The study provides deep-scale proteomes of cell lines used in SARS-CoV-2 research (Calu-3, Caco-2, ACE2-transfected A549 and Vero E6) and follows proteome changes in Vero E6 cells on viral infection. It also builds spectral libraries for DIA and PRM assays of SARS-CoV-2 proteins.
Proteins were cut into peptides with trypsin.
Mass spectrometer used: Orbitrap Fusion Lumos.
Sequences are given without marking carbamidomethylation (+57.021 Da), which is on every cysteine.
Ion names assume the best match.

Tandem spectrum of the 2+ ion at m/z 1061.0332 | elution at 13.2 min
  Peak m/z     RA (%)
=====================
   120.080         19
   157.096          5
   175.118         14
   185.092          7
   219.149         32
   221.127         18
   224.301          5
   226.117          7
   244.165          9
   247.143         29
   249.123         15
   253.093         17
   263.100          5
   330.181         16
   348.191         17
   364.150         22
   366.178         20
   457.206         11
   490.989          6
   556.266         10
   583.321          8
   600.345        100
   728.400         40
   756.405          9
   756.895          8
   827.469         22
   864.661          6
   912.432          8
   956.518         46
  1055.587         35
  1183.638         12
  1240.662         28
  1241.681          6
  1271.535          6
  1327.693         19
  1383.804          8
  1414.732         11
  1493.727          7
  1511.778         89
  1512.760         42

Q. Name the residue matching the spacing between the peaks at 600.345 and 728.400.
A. The two peaks differ by 128.055; this matches glutamine (Q), residue mass 128.059.

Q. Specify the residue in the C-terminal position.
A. Arginine (R).

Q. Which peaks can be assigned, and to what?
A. 175.12 y1 +R, 600.35 y5, 728.40 y6 +Q, 827.47 y7 +V, 956.52 y8 +E, 1055.59 y9 +V, 1183.64 y10 +Q, 1240.66 y11 +G, 1327.69 y12 +S, 1414.73 y13 +S, 1511.78 y14 +P, 247.14 b2 +VF, 348.19 b3 +T, 583.32 y5-NH3, 330.18 b3-H2O, 219.15 a2, 157.10 int(PS-CO), 185.09 int(PS), 221.13 int(FT-CO), 226.12 int(QP), 249.12 int(FT), 263.10 int(FD), 364.15 int(TFD), 457.21 int(PSSGQ), 120.08 F immonium

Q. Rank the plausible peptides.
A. VFTFDPSSGQVEVQPSLQR, almost certain

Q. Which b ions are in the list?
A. b2 and b3.

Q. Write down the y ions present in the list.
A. y1, y5, y6, y7, y8, y9, y10, y11, y12, y13 and y14.